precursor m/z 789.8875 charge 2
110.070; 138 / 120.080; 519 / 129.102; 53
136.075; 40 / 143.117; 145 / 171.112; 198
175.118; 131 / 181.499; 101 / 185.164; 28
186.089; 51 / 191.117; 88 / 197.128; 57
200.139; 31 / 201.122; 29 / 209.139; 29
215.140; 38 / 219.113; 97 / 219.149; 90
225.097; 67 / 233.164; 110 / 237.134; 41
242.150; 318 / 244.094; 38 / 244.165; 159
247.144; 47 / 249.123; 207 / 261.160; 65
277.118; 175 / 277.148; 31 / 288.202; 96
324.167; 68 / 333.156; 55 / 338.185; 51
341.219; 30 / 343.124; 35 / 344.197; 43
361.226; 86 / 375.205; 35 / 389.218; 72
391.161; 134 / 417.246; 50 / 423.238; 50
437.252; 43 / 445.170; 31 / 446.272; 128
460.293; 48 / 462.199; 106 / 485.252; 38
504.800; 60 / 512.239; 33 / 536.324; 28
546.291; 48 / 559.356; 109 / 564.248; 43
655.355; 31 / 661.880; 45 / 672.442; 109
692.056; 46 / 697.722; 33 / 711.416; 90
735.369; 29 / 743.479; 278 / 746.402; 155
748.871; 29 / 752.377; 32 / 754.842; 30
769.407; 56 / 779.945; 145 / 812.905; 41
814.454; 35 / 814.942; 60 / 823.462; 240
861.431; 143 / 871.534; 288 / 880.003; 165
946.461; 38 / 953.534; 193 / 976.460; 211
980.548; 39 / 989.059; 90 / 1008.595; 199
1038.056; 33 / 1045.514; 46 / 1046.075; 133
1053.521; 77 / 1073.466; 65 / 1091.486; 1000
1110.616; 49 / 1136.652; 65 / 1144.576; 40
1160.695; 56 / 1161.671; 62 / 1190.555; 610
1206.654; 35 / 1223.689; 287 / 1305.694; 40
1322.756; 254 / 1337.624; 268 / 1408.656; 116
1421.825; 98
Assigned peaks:
175.118	y1 +R
288.202	y2 +I
417.246	y3 +E
546.291	y4 +E
746.402	y6 +SL
861.431	y7 +D
976.460	y8 +D
1091.486	y9 +D
1190.555	y10 +V
1337.624	y11 +F
1408.656	y12 +A
171.112	b2 +GL
242.150	b3 +A
389.218	b4 +F
1073.466	y9-H2O
752.377	y13-H2O 2+
143.117	a2
361.226	a4
120.080	imm(F)
Candidate peptides:
  GLAFVDDDSLEEIR, almost certain, 99%
PTMs: none | Chemical formula: C68H107N17O26 | Error: +2.0 ppm | Explained intensity: 39% | Bond coverage: 11 of 13 | Protein match: glutamine--tRNA ligase (TGME49_217460, A0A125YXL3) | Residues: 364-377 | Neutral mass: 1577.760 Da | Stretches of unproven order: G1-L2, S9-L10

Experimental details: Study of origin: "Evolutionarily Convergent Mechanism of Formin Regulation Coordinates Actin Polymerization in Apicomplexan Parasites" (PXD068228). Taxonomy: Toxoplasma gondii ME49. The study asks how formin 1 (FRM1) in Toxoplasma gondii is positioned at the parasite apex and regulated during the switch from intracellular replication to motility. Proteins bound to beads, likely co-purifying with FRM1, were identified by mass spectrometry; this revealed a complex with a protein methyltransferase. Sample details: strain: ME49; extract: in-gel tryptic digest. The digesting enzyme was trypsin. Measured on Orbitrap Eclipse.